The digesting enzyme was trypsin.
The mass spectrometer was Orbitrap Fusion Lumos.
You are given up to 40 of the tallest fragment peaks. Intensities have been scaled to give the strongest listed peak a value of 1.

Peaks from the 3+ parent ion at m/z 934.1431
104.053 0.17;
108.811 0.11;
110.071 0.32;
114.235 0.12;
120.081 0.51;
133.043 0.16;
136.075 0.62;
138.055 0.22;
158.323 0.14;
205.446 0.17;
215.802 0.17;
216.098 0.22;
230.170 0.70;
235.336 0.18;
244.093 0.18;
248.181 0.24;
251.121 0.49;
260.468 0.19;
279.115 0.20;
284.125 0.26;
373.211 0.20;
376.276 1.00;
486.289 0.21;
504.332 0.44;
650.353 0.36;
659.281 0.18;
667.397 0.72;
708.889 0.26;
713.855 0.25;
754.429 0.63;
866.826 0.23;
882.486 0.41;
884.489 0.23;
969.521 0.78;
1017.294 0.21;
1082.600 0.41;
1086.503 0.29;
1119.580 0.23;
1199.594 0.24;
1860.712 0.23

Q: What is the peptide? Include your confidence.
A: MFLGDNAHLSIINEYLSQSYQK[TMT6plex]
Confidence: confident
Other candidates: -

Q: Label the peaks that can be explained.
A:
y1: 376.276
y6: 969.521
y3: 667.397
tag ion: 230.170
y4: 754.429
imm Y: 136.075
imm F: 120.081
a2: 251.121
y2: 504.332
y7: 1082.600
y5: 882.486
imm H: 110.071
b10: 1086.503
b13(2+): 713.855
b11: 1199.594
internal SQ: 216.098
b2: 279.115
internal NE: 244.093
imm M: 104.053

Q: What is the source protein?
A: IQ motif containing GTPase activating protein 1 (IQGAP1, A0ABI7Y4J9), residues 1240 to 1261.